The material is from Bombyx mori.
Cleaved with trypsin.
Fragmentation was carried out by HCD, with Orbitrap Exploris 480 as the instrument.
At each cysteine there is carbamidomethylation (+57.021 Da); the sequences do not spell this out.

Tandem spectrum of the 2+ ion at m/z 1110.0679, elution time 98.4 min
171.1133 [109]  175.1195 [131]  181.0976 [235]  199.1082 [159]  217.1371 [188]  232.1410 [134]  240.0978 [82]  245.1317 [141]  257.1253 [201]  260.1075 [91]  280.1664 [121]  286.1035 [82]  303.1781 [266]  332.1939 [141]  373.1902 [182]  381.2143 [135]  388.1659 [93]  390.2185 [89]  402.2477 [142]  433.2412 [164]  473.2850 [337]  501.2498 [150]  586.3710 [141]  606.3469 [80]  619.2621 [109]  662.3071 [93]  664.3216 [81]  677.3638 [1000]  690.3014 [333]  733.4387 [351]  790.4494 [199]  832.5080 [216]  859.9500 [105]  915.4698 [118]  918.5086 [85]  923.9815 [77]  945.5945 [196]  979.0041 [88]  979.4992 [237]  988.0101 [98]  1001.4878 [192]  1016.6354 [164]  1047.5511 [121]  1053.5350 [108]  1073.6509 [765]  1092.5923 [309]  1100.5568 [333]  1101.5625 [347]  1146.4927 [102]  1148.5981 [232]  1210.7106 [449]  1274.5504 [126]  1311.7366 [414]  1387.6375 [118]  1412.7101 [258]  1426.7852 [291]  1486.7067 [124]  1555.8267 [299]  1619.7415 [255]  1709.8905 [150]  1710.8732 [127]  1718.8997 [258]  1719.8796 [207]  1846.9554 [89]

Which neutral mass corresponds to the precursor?
2218.121 Da = 2 × (m/z − 1.00728).

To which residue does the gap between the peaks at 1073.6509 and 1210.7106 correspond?
The difference is 137.0597, which corresponds to histidine (H), residue mass 137.0589.

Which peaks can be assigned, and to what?
175.1195 y(1) +R | 232.1410 y(2) +G | 303.1781 y(3) +A | 402.2477 y(4) +V | 473.2850 y(5) +A | 586.3710 y(6) +I | 733.4387 y(7) +F | 832.5080 y(8) +V | 945.5945 y(9) +L | 1016.6354 y(10) +A | 1073.6509 y(11) +G | 1210.7106 y(12) +H | 1426.7852 y(14) +DT | 1555.8267 y(15) +E | 1718.8997 y(16) +Y | 859.9500 y(16) 2+ | 1846.9554 y(17) +Q | 923.9815 y(17) 2+ | 988.0101 y(18) 2+ +Q | 1053.5350 y(19) 2+ +M | 245.1317 b(2) +IM | 373.1902 b(3) +Q | 501.2498 b(4) +Q | 664.3216 b(5) +Y | 1146.4927 b(9) | 1274.5504 b(11) +GA | 1387.6375 b(12) +L | 1486.7067 b(13) +V | 915.4698 y(17)-NH3 2+ | 979.0041 y(18)-H2O 2+ | 979.4992 y(18)-NH3 2+ | 217.1371 a(2) | 1101.5625 precursor-NH3 2+ | 171.1133 AV internal | 257.1253 QQ internal | 260.1075 MQ internal | 388.1659 MQQ internal

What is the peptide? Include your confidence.
IMQQYEDTHGALVFIAVAGR, probability 99%

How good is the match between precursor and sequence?
Calculation gives m/z 1110.0675, hence an error of +0.3 ppm.

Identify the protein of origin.
Phosphoribosylaminoimidazole carboxylase (732910, Q1HQ66), residues 313 to 332 (other genes whose proteins hold it: 1).

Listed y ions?
y1, y2, y3, y4, y5, y6, y7, y8, y9, y10, y11, y12, y14, y15, y16, y17, y18 and y19.